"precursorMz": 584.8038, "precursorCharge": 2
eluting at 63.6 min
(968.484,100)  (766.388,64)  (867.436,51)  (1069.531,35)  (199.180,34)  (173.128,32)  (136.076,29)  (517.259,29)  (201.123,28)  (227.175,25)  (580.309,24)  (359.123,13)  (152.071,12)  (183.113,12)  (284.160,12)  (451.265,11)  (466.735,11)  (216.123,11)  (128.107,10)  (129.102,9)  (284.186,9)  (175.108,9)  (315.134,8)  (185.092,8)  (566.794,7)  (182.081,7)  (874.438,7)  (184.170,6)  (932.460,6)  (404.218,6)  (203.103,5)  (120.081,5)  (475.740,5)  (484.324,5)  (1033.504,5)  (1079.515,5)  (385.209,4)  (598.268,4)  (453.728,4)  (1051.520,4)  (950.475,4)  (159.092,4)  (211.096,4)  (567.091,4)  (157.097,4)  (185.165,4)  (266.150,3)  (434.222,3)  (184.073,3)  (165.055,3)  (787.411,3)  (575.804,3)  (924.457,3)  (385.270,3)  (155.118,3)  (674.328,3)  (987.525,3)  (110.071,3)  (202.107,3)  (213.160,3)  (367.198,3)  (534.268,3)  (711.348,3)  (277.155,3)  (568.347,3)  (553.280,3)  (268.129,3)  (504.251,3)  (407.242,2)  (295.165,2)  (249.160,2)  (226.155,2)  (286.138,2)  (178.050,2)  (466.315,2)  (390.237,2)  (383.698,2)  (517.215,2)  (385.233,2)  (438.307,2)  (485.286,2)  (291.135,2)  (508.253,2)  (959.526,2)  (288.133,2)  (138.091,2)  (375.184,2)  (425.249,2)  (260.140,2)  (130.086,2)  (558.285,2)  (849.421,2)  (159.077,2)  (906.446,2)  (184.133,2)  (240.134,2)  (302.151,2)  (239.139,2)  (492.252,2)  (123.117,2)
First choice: VTTTWERLY - 0.99
PTMs: none
Theoretical neutral mass: 1167.5924 Da
Precursor error: +0.5 ppm
Bond coverage: 8 of 8
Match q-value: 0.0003
Protein: DCC-interacting protein 13-beta (APPL2, Q8NEU8)
Order not shown by the fragments: none
Identified fragments: immonium Y 136.076, immonium W 159.092, a2 173.128, int(TT-CO) 175.108, y1 182.081, b2-H2O 183.113, int(TT-H2O) 185.092, b2 201.123, int(TT) 203.103, int(TW-CO) 260.140, y2-H2O 277.155, b3-H2O 284.160, int(TW) 288.133, y2 295.165, y5-NH3 2+ 375.184, y5 2+ 383.698, b4-H2O 385.209, y6 2+ 434.222, y3 451.265, y7-H2O 2+ 475.740, prec-H2O 2+ 575.804, y4 580.309, y5 766.388, y6-H2O 849.421, y6 867.436, b7 874.438, y7-H2O 950.475, a8 959.526, y7 968.484, b8 987.525, y8-H2O 1051.520, y8 1069.531

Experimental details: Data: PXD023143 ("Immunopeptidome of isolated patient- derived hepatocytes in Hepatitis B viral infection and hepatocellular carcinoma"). The material is from Homo sapiens. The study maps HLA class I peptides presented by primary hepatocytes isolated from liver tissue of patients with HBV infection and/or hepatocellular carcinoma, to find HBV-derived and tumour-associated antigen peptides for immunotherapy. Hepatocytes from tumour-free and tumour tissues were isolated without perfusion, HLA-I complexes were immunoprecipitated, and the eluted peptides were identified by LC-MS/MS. The sample: extract: HLA-I bound peptides (immunoprecipitation). Enzyme field: none; sample not digested. The instrument was Orbitrap Fusion Lumos, and the fragmentation method was HCD.